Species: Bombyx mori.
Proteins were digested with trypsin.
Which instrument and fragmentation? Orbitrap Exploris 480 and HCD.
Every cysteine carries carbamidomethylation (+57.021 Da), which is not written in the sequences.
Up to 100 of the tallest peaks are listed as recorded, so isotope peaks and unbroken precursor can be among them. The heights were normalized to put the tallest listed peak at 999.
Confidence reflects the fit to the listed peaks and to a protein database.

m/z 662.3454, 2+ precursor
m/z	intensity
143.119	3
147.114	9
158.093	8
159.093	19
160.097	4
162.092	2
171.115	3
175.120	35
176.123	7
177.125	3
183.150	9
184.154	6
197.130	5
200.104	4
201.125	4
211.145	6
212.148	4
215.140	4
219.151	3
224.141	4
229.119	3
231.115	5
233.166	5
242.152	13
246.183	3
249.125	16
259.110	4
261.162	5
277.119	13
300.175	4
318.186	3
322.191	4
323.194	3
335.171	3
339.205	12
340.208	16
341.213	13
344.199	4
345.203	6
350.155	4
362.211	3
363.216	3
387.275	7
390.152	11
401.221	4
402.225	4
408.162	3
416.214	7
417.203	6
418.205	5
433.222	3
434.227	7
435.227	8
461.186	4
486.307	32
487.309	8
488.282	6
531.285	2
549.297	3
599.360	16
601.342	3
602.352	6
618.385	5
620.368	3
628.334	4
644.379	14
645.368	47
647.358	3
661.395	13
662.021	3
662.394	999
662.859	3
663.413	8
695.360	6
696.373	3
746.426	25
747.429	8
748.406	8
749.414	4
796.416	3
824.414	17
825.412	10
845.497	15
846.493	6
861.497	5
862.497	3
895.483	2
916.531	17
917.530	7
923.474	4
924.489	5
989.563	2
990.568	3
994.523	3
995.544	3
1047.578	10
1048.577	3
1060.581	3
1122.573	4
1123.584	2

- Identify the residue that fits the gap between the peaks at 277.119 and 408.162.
  The gap comes to 131.043. The residue that fits is methionine (M), residue mass 131.040.

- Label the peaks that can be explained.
  175.120 = y1, 746.426 = y6, 916.531 = y8, 249.125 = a2, 599.360 = y5, 845.497 = y7, 277.119 = b2, 390.152 = b3-H2O, 1047.578 = y9, 747.429 = y6 isotope, 158.093 = y1-NH3, 387.275 = y3, 917.530 = y8 isotope, 176.123 = y1 isotope, 846.493 = y7 isotope, 259.110 = b2-H2O, 344.199 = internal-VFP, 350.155 = internal-FMA, 461.186 = b4-H2O, 1048.577 = y9 isotope, 408.162 = b3, 318.186 = internal-AVF

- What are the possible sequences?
  EFMAVFPDIVR [99%]

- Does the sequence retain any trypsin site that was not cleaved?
  No missed cleavages.

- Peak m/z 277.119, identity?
  Peak at m/z 277.119, assigned b2: the first 2 residues (EF), charge 1+.